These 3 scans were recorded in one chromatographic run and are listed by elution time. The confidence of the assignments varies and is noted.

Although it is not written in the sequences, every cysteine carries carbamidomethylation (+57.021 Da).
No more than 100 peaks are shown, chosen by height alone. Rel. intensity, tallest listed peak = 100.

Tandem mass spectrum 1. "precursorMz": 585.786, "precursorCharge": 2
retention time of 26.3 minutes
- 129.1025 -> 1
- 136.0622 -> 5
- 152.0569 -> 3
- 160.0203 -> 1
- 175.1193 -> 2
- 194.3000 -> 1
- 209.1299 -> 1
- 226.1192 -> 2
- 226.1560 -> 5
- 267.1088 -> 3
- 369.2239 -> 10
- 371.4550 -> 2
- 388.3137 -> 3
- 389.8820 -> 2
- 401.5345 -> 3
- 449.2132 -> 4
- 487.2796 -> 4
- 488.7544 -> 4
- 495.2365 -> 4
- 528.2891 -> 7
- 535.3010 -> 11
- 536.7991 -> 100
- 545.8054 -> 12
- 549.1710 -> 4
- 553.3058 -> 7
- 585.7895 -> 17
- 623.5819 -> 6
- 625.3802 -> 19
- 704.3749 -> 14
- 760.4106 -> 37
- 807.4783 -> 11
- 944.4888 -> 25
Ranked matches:
- KPSPQPS(+79.97)PPR (0.85)
- KPS(+79.97)PQPSPPR (0.10)
Modified residues: phosphorylation on S7
Elemental formula: C48H80N15O17P
Taxon: Mus musculus
Precursor neutral mass: 1169.557 Da
Order not fixed by the main ion series: K1-P2, S3-S7
Assignments (first sequence): 175.1193 [y1]; 209.1299 [b2-NH3]; 226.1192 [int PQ]; 226.1560 [b2]; 369.2239 [y3]; 535.3010 [y5-H3PO4]; 536.7991 [prec-H3PO4++]; 585.7895 [prec++]; 704.3749 [b7-H3PO4]; 760.4106 [y7-H3PO4]; 944.4888 [y9-H3PO4]

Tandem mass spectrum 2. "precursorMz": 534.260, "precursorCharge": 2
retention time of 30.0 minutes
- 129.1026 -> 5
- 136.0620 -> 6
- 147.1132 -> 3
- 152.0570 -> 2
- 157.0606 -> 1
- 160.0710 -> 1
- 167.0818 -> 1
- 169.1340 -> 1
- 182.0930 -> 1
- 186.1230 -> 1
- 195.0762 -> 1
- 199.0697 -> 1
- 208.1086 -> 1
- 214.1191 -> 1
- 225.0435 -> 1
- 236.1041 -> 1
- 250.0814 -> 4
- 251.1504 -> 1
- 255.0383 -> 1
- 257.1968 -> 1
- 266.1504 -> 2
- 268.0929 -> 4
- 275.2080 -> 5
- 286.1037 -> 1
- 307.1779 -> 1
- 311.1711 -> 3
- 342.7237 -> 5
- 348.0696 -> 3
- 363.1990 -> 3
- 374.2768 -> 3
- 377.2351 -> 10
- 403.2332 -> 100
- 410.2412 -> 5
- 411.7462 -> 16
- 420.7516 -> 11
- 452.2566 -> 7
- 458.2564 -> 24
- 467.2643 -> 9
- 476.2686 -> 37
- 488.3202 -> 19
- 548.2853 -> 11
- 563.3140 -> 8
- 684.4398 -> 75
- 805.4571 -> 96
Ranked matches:
- (+42.01)-SSS(+79.97)PVNVKK (0.95)
Modified residues: acetylation on the N-terminus and phosphorylation on S3
Elemental formula: C42H75N12O18P
Taxon: Mus musculus
Precursor neutral mass: 1066.505 Da
Order not fixed by the main ion series: S1-S3, P4-V5
Assignments: 129.1026 [y1-H2O]; 147.1132 [y1]; 199.0697 [b2-H2O]; 257.1968 [y2-H2O]; 275.2080 [y2]; 286.1037 [b3-H3PO4]; 311.1711 [int PVN]; 342.7237 [y6++]; 374.2768 [y3]; 377.2351 [y7-H3PO4++]; 410.2412 [int PVNV]; 420.7516 [y8-H3PO4++]; 488.3202 [y4]; 684.4398 [y6]

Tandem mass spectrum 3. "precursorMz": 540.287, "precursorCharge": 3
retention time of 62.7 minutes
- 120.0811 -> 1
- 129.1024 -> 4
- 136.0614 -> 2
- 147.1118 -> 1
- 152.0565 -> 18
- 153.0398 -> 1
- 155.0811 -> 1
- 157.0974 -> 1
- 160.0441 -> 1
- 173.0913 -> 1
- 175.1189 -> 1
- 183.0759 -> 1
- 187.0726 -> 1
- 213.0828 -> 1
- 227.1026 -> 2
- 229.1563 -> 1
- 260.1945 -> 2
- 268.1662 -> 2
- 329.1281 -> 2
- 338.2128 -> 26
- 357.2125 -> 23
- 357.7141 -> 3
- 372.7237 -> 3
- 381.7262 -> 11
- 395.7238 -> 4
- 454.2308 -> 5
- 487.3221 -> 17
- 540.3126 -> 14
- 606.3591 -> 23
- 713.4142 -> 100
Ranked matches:
- EALKIS(+79.97)PSPELNLK (0.55)
- EALKISPS(+79.97)PELNLK (0.05)
Precursor neutral mass: 1617.839 Da
Assignments (first sequence): 129.1024 [y1-H2O]; 147.1118 [y1]; 173.0913 [a2]; 183.0759 [b2-H2O]; 227.1026 [int PE]; 260.1945 [y2]; 357.2125 [y6++]; 357.7141 [y6++ M+1]; 454.2308 [int PELN]; 487.3221 [y4]; 713.4142 [y6]

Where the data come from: Source organism: Mus musculus. The study asks how beta3-integrin on mural cells (pericytes) controls paracrine crosstalk with tumor cells. Phosphoproteomes were compared between wild-type and beta3-integrin-null pericytes, and between B16F0 melanoma cells treated for 24 hours with conditioned medium from wild-type or beta3-integrin-null pericytes. Recorded for this sample: extract: TiO2 phosphopeptide enrichment. The peptides come from proteins digested with trypsin. Instrument | Q Exactive Plus.